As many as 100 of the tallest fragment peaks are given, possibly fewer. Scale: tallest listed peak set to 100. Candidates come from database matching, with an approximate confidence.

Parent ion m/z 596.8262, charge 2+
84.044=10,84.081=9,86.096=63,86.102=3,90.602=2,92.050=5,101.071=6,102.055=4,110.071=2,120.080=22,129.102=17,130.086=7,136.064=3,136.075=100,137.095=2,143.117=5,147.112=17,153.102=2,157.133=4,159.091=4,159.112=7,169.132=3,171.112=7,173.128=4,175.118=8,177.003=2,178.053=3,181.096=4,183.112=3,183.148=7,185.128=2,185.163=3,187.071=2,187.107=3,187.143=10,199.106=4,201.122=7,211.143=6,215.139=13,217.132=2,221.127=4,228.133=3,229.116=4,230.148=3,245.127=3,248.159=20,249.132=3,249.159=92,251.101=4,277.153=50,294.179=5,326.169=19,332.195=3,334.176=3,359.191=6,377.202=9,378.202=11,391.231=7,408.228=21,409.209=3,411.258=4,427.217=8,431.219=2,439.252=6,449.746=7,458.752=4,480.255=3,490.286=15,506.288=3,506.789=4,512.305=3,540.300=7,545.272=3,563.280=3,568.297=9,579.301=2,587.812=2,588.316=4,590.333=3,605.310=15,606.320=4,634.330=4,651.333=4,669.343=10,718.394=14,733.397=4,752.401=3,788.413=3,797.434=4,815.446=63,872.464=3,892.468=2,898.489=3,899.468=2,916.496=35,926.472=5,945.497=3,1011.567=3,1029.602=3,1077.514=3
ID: YLTPLDIETK (confidence 0.99)
Modified residues: none | Molecular formula: C55H89N11O18 | Intensity explained: 77% | Bonds covered: 8 of 9 | Measured neutral mass: 1191.638 Da | Stretches of unproven order: Y1-L2
Ion assignments:
imm. E-H2O	84.044
imm. K-NH3	84.081
imm. L/I	86.096
imm. E	102.055
y(1)-H2O	129.102
y(1)-NH3	130.086
imm. Y	136.075
y(1)	147.112
int TP-CO	171.112
int TP-H2O	181.096
int PL-CO	183.148
int LT-CO	187.143
int TP	199.106
int LD-CO	201.122
int PL	211.143
int LT	215.139
int LD	229.116
y(2)-H2O	230.148
y(2)	248.159
a(2)	249.159
b(2)	277.153
int PLD	326.169
y(3)-H2O	359.191
y(3)	377.202
b(3)	378.202
y(7)^2	408.228
int TPLD	427.217
int PLDI	439.252
y(8)-H2O^2	449.746
y(8)^2	458.752
y(4)	490.286
y(9)-H2O^2	506.288
int PLDIE	568.297
p-NH3^2	588.316
y(5)	605.310
int PLDIET	669.343
y(6)	718.394
y(7)-H2O	797.434
y(7)	815.446
y(8)-H2O	898.489
y(8)-NH3	899.468
y(8)	916.496
b(8)	945.497
y(9)-H2O	1011.567

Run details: The sample: organism: bacterioplankton community (unclassified bacteria); material: seawater, 0.2-3 µm filter fraction (free-living bacteria); setting: coastal North Sea, 1 m depth, spring phytoplankton bloom; time: sampling day 7; time of day: 9 pm (late); fraction: gel slice 19. Proteins were subjected to digestion with trypsin. Note that the data were acquired on Q Exactive with HCD fragmentation.